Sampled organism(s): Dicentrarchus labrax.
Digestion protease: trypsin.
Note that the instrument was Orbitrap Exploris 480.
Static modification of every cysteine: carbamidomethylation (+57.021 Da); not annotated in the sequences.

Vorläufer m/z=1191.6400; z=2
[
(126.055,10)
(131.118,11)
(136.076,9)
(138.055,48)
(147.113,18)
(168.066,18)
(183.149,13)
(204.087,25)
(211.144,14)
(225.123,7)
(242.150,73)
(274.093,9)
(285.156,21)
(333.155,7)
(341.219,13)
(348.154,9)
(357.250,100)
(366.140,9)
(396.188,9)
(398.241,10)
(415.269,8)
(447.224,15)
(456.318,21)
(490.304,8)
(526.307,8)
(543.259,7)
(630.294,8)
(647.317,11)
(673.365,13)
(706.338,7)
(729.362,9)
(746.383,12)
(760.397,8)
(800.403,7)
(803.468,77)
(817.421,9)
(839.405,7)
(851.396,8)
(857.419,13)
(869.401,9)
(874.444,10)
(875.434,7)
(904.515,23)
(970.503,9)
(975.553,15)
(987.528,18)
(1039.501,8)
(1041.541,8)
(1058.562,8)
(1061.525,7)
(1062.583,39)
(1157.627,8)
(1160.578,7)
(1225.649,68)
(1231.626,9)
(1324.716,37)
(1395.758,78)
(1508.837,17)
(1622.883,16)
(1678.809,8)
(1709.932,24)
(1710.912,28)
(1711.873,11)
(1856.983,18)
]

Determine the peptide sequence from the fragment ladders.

For precursor m/z 1191.6400 and charge 2+: neutral mass 2381.265 Da.

y series, read from the C-terminus, beginning at water plus a proton (19.018):
y1 147.113: +128.095 = K
y3 357.250: +210.137 = a gap (could be L/I + P, in either order)
y4 456.318: +99.068 = V
y? 803.468: +347.150 = a gap, left open
y? 904.515: +101.047 = T
y? 975.553: +71.038 = A
y? 1062.583: +87.030 = S
y? 1225.649: +163.066 = Y
y? 1324.716: +99.067 = V
y? 1395.758: +71.042 = A
y? 1508.837: +113.079 = L/I
y? 1622.883: +114.046 = N
y? 1856.983: +234.100 = a gap (could be A + Y, or F + S, or H + P, in either order)
Going from the last y ion to the whole peptide (MH+): 525.29 = a gap, left open

b-ion series, N-terminus onward, starting at 1.007 (a proton):
b2 242.150: +241.143 = a gap (could be L/I + Q, in either order)
b3 341.219: +99.069 = V
b4 398.241: +57.022 = G
b6 673.365: +275.124 = a gap (could be F + Q, or K + M(+15.99), in either order)
b7 760.397: +87.032 = S
b8 874.444: +114.047 = N
b9 987.528: +113.084 = L/I
b10 1058.562: +71.034 = A
b11 1157.627: +99.065 = V

The complement of y 1856.983 lies 128.06 from b 398.241: Q
The complement of y 1856.983 lies 147.07 from b 673.365: F

That gives <241.143>VGQFSNLAVYSAT<347.150>V<210.137>K; these steps do not settle the rest. Each L may be isoleucine.

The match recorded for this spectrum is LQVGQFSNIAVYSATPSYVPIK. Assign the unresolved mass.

241.143: LQ, 241.143 by calculation
347.150: PSY, 347.148 by calculation
210.137: PI, 210.137 by calculation
Total: 2381.263 Da calculated, 2381.265 Da from the precursor.

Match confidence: 0.99
Peaks accounted for:
  147.11 y1 +K
  357.25 y3 +PI
  456.32 y4 +V
  803.47 y7 +PSY
  904.52 y8 +T
  975.55 y9 +A
  1062.58 y10 +S
  1225.65 y11 +Y
  1324.72 y12 +V
  1395.76 y13 +A
  1508.84 y14 +I
  1622.88 y15 +N
  1856.98 y17 +FS
  242.15 b2 +LQ
  341.22 b3 +V
  398.24 b4 +G
  673.37 b6 +QF
  760.40 b7 +S
  874.44 b8 +N
  987.53 b9 +I
  1058.56 b10 +A
  1157.63 b11 +V
  225.12 b2-NH3
  857.42 b8-NH3
  970.50 b9-NH3
  1041.54 b10-NH3
  183.15 int(PI-CO)
  211.14 int(PI)
  285.16 int(QVG)
  333.16 int(GQF)
  348.15 int(PSY)
  447.22 int(PSYV)
  136.08 Y immonium